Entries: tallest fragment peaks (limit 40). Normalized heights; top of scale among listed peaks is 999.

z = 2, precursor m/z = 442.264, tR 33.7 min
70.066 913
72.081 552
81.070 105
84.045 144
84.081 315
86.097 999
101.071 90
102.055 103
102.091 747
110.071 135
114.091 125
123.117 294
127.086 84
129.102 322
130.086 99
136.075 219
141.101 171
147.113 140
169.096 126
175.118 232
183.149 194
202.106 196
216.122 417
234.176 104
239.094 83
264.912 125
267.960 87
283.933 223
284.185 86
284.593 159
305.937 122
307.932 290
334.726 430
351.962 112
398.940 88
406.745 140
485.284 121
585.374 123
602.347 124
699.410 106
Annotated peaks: 147.113 y(1), 602.347 y(5), 406.745 y(7)++, 169.096 b(2), 129.102 y(1)-H2O, 130.086 y(1)-NH3, 141.101 a(2), 70.066 imm P, 72.081 imm V, 84.045 imm Q-NH3, 84.081 imm K-NH3, 86.097 imm L/I, 101.071 imm Q
Candidate: APIDIQVK (probable, 95%)
Modified residues: none; Formula: C40H70N10O12; Calculated mass: 882.5175 Da; Cleavages seen: 4 of 7; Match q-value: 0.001; Species: Nitrospira moscoviensis; Precursor neutral mass: 882.513 Da

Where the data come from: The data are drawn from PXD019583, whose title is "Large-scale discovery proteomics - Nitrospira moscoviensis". The sample was sourced from Nitrospira moscoviensis. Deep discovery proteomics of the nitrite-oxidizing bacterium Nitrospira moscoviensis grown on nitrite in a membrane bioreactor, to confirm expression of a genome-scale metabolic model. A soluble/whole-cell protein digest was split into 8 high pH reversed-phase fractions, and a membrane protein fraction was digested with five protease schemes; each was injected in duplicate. Sample details: run type: fraction series; strain: M-1; genome: NZ_CP011801.1; material: cells; medium: NOB mineral salts medium with nitrite; setting: membrane bioreactor, steady state; extract: soluble protein fraction, high pH reversed-phase fractionated; fraction: high pH fraction 3. Enzymatic digestion was performed using trypsin. Spectra from Q Exactive.